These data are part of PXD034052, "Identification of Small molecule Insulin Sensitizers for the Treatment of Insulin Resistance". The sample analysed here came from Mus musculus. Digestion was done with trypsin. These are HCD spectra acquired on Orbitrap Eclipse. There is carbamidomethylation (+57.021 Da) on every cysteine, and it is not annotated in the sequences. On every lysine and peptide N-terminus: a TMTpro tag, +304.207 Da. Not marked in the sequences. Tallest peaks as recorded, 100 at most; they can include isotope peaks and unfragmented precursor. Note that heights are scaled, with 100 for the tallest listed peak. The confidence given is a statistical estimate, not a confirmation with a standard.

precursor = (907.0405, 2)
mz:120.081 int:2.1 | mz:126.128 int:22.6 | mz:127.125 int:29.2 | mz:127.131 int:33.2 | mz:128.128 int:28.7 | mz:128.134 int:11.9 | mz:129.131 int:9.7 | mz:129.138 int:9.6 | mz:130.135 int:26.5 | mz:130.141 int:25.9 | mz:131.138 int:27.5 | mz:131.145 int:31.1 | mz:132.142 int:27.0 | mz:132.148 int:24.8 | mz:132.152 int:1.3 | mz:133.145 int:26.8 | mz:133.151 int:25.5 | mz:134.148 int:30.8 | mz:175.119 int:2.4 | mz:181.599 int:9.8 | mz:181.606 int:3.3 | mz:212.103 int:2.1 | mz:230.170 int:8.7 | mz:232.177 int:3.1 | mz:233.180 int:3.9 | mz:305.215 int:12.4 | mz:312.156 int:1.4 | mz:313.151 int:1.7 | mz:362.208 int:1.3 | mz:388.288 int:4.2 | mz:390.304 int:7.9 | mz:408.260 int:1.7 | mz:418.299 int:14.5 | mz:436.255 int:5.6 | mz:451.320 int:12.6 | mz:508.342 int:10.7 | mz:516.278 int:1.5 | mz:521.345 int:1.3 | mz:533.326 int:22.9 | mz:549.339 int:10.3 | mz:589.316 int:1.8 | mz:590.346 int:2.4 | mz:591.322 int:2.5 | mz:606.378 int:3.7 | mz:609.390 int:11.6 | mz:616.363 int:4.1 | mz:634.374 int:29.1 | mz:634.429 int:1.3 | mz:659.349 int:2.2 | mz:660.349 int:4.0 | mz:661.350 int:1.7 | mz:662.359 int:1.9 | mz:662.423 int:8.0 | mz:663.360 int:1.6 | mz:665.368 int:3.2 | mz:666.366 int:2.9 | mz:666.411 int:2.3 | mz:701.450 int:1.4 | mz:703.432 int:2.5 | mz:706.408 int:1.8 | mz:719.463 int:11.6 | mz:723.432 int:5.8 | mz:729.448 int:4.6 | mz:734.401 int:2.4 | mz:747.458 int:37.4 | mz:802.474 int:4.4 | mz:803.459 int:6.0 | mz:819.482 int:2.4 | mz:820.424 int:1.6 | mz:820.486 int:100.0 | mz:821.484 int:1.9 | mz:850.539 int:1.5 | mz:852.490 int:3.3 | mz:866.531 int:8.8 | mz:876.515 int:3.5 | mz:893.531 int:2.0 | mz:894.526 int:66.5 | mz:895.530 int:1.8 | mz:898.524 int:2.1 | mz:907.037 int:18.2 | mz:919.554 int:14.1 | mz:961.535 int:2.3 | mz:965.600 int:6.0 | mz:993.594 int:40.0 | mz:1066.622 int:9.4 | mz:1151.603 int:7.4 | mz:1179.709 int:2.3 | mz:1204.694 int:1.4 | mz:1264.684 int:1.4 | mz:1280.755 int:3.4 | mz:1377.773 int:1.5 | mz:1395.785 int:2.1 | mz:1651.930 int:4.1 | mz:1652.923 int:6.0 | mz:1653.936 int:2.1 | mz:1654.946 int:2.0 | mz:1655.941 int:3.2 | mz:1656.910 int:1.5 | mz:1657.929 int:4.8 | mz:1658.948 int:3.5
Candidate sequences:
- LDTIFVPNTGK - 99%
Modified residues: only the fixed ones
Source protein: Non-selective voltage-gated ion channel VDAC3 (Vdac3, Q60931)
Protein's organism: Mus musculus
Termini: one end was not made by the enzyme
Order not shown by the fragments: none
Matched peaks:
120.081  imm. F
126.128  tag reporter
127.125  tag reporter
127.131  tag reporter
128.128  tag reporter
128.134  tag reporter
129.131  tag reporter
129.138  tag reporter
130.135  tag reporter
130.141  tag reporter
131.138  tag reporter
131.145  tag reporter
132.142  tag reporter
132.148  tag reporter
132.152  tag reporter
133.145  tag reporter
133.151  tag reporter
134.148  tag reporter
212.103  int PN
305.215  intact tag
313.151  int PNT
362.208  int TIF
390.304  a1
418.299  b1
451.320  y1
508.342  y2
533.326  b2
606.378  a3
609.390  y3
616.363  b3-H2O
634.374  b3
706.408  y4-NH3
719.463  a4
723.432  y4
729.448  b4-H2O
747.458  b4
802.474  y5-H2O
803.459  y5-NH3
820.486  y5
821.484  y5 isotope
866.531  a5
876.515  b5-H2O
894.526  b5
895.530  b5 isotope
898.524  precursor-NH3^2
907.037  precursor^2
919.554  y6
965.600  a6
993.594  b6
1066.622  y7
1179.709  y8
1204.694  b8
1280.755  y9
1377.773  y10-H2O
1395.785  y10